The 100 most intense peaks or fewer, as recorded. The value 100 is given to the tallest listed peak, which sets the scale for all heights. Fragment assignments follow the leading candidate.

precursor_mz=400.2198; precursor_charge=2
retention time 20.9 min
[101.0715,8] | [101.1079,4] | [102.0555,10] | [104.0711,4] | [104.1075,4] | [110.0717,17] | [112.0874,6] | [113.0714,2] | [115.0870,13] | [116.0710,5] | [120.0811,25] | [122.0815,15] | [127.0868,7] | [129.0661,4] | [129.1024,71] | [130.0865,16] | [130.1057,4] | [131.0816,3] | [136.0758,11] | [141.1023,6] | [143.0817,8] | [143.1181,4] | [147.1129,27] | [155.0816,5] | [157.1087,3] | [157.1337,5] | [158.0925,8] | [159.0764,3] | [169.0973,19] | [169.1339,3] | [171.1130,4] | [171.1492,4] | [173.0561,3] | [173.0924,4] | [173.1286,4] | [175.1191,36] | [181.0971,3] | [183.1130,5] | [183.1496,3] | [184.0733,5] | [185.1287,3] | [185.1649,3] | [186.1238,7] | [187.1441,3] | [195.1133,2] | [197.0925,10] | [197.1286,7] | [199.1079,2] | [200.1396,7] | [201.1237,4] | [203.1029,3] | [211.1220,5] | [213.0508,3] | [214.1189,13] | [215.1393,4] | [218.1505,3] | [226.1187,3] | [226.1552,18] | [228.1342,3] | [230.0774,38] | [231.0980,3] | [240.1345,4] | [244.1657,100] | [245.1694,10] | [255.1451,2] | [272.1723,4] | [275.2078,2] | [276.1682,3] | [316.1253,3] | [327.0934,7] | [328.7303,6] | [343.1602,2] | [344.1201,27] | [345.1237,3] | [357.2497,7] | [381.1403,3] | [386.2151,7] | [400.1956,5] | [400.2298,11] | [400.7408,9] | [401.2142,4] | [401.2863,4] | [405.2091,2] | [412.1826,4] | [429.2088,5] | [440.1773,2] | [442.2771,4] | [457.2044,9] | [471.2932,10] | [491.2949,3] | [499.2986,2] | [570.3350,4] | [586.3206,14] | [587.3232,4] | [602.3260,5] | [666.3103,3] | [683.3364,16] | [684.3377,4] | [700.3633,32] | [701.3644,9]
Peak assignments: 147.1129: y1 +K, 244.1657: y2 +P, 357.2497: y3 +L, 471.2932: y4 +N, 586.3206: y5 +D, 700.3633: y6 +N, 214.1189: b2 +VN, 129.1024: y1-H2O, 130.0865: y1-NH3, 226.1552: y2-H2O, 683.3364: y6-NH3, 197.0925: b2-NH3, 186.1238: a2, 343.1602: int DNL, 344.1201: int NDN, 457.2044: int NDNL, 101.1079: imm(K), 130.1057: y1-H2O+i, 245.1694: y2+i, 345.1237: int NDN+i, 587.3232: y5+i, 684.3377: y6-NH3+i, 701.3644: y6+i
Sequence: VNDNLPK [almost certain]
Modifications: none
Error: +1.8 ppm
Share of listed intensity explained: 47%
Bond coverage: 6 of 6
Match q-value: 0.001
Stretches of unproven order: none

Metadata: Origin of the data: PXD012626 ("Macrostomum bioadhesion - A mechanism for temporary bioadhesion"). The material is from Macrostomum lignano. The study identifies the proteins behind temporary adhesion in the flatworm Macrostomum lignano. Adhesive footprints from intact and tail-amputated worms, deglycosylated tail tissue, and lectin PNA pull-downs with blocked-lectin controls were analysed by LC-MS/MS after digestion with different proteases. Footprint, tail tissue or PNA pull-down proteins reduced (DTT), alkylated (iodoacetamide), digested with trypsin, chymotrypsin, V8, LysC or LysN, ZipTip C18 cleanup; nano-HPLC C18 column coupled to Q Exactive. Experimental condition: strain: DV1. Proteins were cut into peptides with trypsin. These are HCD spectra acquired on Q Exactive.